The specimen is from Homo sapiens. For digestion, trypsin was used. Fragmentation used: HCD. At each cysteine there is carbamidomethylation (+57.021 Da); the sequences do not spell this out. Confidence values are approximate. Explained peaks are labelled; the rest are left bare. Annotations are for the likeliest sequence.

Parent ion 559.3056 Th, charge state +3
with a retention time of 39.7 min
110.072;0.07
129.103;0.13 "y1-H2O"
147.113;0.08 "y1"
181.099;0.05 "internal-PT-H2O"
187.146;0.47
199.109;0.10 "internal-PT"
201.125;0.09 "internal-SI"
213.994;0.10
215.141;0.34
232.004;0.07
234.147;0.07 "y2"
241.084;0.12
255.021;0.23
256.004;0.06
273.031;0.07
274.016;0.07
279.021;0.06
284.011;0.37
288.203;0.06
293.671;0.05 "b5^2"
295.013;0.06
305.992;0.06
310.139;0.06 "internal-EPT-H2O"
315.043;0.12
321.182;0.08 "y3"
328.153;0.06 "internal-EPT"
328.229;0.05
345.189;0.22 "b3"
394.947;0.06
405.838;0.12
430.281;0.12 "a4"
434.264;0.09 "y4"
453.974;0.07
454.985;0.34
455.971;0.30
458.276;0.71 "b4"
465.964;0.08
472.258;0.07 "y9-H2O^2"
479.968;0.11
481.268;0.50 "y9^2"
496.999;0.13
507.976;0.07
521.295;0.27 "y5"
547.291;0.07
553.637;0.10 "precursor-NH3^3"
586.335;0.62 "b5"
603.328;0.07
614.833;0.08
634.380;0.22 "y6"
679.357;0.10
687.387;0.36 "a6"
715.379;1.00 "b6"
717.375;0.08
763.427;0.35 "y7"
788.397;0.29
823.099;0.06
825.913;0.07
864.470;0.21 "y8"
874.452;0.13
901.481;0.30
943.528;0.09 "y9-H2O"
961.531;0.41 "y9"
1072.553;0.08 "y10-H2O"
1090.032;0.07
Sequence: RTSIQEPTEISLSSK [0.99]
PTMs: none
Share of listed intensity explained: 55%
From protein: Angiopoietin-related protein 3 (ANGPTL3, Q9Y5C1)
Taxon: Homo sapiens